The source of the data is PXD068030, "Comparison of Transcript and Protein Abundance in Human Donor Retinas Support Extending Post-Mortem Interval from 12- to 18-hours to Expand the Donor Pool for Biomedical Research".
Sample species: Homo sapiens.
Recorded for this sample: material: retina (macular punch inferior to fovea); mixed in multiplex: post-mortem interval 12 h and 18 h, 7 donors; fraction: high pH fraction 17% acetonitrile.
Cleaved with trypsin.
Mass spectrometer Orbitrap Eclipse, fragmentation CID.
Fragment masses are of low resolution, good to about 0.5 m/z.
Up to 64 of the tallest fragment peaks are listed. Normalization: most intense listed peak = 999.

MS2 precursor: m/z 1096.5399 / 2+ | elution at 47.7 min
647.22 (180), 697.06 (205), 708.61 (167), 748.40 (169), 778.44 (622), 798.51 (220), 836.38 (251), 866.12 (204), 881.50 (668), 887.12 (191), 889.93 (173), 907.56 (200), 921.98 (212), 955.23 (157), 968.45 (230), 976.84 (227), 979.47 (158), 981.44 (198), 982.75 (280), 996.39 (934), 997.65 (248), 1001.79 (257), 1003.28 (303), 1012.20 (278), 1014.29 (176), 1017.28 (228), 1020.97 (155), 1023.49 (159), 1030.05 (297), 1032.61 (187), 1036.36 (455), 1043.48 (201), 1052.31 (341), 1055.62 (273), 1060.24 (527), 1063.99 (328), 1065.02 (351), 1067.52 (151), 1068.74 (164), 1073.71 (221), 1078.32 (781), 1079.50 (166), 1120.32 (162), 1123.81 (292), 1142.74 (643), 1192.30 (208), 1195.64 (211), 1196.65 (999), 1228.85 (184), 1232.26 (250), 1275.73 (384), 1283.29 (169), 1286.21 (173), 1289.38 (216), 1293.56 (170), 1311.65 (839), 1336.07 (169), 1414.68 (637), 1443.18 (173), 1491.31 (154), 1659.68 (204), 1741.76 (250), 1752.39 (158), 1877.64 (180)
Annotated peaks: 778.44 is y_4 | 881.50 is b_5 | 887.12 is y_12²⁺ | 907.56 is y_5 | 979.47 is b_6-NH3 | 996.39 is b_6 | 1196.65 is y_7 | 1311.65 is y_8 | 1414.68 is b_9 | 1659.68 is y_11 | 1741.76 is b_12
Shortlist:
#1 [TMTpro]-DINAYN[Deamidated]C[Carbamidomethyl]EEPTEK[TMTpro] | confident, 99%
Modified residues: a TMTpro tag on the N-terminus, deamidation on N6, carbamidomethylation on C7 and a TMTpro tag on K13 | Calculated monoisotopic mass: 2191.0600 Da | Matched intensity: 30% | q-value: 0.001 | From protein: Peroxiredoxin-6 (PRDX6, P30041) | Location: 85-97 | Species: Homo sapiens | Neutral mass: 2191.065 Da